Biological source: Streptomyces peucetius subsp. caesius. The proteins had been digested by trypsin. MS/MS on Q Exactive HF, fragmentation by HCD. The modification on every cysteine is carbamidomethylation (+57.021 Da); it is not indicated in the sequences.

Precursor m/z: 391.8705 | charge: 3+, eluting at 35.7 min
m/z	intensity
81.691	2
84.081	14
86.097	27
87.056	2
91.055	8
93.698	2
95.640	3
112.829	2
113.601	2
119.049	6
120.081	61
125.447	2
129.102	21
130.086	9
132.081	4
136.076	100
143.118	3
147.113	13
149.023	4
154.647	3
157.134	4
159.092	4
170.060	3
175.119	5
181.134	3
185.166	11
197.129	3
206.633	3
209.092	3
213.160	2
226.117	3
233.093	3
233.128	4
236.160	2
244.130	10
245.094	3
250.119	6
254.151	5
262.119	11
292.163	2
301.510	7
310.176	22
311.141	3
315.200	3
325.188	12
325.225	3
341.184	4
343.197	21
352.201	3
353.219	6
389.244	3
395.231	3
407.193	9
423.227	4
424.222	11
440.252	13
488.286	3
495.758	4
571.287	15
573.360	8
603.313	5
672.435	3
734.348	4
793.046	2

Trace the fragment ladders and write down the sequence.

The precursor is at m/z 391.8705, its charge is 3+, and its neutral mass is 1172.590 Da.

Series: y; read from: C-terminus; start: water plus a proton (19.018):
y1 147.113: +128.095 = K
y2 310.176: +163.063 = Y
y3 424.222: +114.046 = N
y4 571.287: +147.065 = F
y5 734.348: +163.061 = Y
Difference between MH+ and the last y ion: 439.25 = a gap, not read here

b ions, from the N-terminus, starting at a proton (1.007):
b2 244.130: +243.123 = a gap consistent with D + K, or R + S
b3 343.197: +99.067 = V
b4 440.252: +97.055 = P
b5 603.313: +163.061 = Y

The steps fix <243.123>VPYFNYK, where a mass stands for residues that they leave open.

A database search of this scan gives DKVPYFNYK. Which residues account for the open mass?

243.123: DK, 243.122 by calculation
Calculated mass 1172.587 Da; observed 1172.590 Da.

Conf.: almost certain, 99%
Fragment matches:
84.081 imm(K-NH3)
87.056 imm(N)
120.081 imm(F)
129.102 y1-H2O+
130.086 y1-NH3+
136.076 imm(Y)
147.113 y1+
197.129 VP internal
226.117 b2-H2O+
244.130 b2+
262.119 FN internal
292.163 y2-H2O+
310.176 y2+
311.141 YF internal
315.200 a3+
325.188 b3-H2O+
325.225 KVP internal
343.197 b3+
407.193 y3-NH3+
423.227 b4-NH3+
424.222 y3+
440.252 b4+
488.286 KVPY internal
571.287 y4+
603.313 b5+
734.348 y5+